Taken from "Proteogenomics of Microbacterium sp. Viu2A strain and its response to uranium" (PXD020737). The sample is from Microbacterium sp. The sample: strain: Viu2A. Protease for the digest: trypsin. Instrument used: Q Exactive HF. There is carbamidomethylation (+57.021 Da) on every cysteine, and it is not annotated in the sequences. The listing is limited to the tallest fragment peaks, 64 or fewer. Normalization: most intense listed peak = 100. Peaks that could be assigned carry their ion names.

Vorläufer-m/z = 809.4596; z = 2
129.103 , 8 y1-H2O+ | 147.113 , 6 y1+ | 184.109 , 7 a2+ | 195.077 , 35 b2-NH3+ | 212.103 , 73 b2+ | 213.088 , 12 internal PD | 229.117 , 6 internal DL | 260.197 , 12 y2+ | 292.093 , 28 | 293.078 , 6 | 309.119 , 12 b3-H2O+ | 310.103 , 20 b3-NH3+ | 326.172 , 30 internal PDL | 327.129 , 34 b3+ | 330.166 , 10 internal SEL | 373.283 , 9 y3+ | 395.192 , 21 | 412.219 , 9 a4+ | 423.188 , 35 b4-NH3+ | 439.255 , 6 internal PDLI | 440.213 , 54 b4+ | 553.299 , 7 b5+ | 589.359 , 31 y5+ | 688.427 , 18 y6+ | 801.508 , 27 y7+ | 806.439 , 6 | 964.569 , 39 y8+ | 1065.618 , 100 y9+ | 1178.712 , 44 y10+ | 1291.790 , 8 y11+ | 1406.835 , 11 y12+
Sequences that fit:
1. NPDLITYLVSELLK - firm, 99%
Elemental formula: C75H124N16O23; Monoisotopic mass: 1616.9025 Da; Matched intensity: 92%; Backbone bonds with an ion: 11 of 13; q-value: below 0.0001; From protein: Probable malate:quinone oxidoreductase (mqo, A0A4Y4B1B1); Residues: 351-364; Observed mass: 1616.905 Da; Order not shown by the fragments: N1-P2, S10-E11